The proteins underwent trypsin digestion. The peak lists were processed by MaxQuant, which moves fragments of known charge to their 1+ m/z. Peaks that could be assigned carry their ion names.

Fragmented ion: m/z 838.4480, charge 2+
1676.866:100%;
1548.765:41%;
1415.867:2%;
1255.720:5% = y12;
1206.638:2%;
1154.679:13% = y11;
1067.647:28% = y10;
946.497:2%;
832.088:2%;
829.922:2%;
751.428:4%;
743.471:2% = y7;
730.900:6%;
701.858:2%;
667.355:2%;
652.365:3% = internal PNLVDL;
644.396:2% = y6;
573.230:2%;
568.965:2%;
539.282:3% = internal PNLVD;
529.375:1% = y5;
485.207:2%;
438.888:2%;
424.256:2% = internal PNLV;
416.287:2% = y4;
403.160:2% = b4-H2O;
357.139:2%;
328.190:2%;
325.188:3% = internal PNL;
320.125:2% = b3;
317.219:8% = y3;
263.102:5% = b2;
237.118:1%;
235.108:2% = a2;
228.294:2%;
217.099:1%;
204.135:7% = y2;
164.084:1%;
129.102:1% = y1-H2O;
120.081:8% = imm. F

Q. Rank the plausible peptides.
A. FDGTTSPNLVDLVLGK
Estimated probability: 99%
Not ruled out: nothing close

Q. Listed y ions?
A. y2, y3, y4, y5, y6, y7, y10, y11 and y12.

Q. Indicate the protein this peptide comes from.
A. SFRICE_013024 (SFRICE_013024, A0A2H1VVF5, Spodoptera frugiperda), residues 512 to 527 (shared; other genes: 2).